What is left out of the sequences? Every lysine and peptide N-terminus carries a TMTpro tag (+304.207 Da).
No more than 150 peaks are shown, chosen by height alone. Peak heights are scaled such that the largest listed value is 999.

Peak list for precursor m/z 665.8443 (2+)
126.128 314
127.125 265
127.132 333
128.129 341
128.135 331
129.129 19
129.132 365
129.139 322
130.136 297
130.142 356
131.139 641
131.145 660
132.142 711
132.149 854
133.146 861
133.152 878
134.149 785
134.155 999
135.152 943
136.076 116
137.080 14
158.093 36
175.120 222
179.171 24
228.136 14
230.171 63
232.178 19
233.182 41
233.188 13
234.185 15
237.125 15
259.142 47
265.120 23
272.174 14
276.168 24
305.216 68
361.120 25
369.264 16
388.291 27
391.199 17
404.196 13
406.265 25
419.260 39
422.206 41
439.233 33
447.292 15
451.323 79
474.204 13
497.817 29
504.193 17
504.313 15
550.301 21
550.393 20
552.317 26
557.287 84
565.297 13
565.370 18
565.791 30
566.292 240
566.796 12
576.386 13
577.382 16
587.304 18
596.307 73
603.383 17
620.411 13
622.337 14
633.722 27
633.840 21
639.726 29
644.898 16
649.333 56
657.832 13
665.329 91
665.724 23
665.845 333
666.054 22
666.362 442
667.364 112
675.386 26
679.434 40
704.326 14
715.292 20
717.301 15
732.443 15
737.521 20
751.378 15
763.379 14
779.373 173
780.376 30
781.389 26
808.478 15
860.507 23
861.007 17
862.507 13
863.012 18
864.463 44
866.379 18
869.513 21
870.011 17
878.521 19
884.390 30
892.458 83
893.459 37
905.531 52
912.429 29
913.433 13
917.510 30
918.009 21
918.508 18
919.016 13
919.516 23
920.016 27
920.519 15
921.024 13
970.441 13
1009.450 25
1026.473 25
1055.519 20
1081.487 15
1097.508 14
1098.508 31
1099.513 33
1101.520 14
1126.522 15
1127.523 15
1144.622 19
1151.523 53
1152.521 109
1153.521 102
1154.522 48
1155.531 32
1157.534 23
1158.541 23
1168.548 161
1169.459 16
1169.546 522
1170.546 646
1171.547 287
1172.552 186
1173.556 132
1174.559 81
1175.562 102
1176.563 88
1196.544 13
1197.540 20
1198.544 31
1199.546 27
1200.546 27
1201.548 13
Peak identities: y1 175.120, y2 276.168, y3 439.233, y4 552.317, y6^2 391.199, y7 912.429, b1 419.260, b2 550.301, b4 779.373, b5 892.458, b6 1055.519, y1-NH3 158.093, y2-NH3 259.142, y3-NH3 422.206, y5-NH3 649.333, y6-H2O 763.379, a4 751.378, a5 864.463, p^2 665.845, int MDN 361.120, int MDNL 474.204, imm(Y) 136.076, cleaved tag 305.216, tag reporter 126.128, tag reporter 127.125, tag reporter 127.132, tag reporter 128.129, tag reporter 128.135, tag reporter 129.129, tag reporter 129.132, tag reporter 129.139, tag reporter 130.136, tag reporter 130.142, tag reporter 131.139, tag reporter 131.145, tag reporter 132.142, tag reporter 132.149, tag reporter 133.146, tag reporter 133.152, tag reporter 134.149, tag reporter 134.155, tag reporter 135.152, imm(Y)+i 137.080, b4+i 780.376, b5+i 893.459, y7+i 913.433
Putative peptide: NMDNLYTR
ID confidence: almost certain
Modifications: only the fixed ones
Molecular formula: C50[13C]7H92N14[15N]2O18S
Calculated monoisotopic mass: 1329.6672 Da
Explained intensity: 69%
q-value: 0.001

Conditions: Organism of origin: Mus musculus. Recorded for this sample: run type: fraction series; material: cerebellum; fraction: 64. Peptides were produced with trypsin as the protease. Mass spectrometer Orbitrap Exploris 480, fragmentation HCD.